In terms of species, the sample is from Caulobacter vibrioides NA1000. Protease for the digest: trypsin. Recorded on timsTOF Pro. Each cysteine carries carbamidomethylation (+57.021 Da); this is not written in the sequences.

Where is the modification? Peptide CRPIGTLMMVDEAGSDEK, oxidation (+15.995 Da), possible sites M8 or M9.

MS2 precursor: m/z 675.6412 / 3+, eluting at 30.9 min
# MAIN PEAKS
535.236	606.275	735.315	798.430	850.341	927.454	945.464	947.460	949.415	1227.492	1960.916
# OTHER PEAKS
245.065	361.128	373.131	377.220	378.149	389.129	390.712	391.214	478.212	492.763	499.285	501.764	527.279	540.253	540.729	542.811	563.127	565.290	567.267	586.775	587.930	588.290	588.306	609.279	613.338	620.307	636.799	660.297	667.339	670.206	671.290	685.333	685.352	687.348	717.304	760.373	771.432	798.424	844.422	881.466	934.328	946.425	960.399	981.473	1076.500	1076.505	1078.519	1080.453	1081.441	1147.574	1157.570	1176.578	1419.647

site: M8 | peptide: CRPIGTLM[+15.9949]MVDEAGSDEK. The modification must be on M8, not on M9, to fit y10^2 at 540.729, b8 at 945.464 and y10 at 1080.453.

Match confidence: 99%
Peak labels:
  945.464 b8
  850.341 y8
  927.454 b8-H2O
  798.430 b7
  735.315 y7
  949.415 y9
  606.275 y6
  1227.492 y11
  535.236 y5
  685.352 b6
  1076.505 b9
  1080.453 y10
  1419.647 b12
  478.212 y4
  667.339 b6-H2O
  1157.570 b10-H2O
  527.279 b4
  540.729 y10^2
  588.290 b10^2
  390.712 b7-H2O^2
  717.304 y7-H2O
  881.466 b8-CH4SO
  567.267 b5-NH3
  636.799 b11-H2O^2
  389.129 internal-GSDE
  499.285 a4
  378.149 internal-M[+15.9949]MV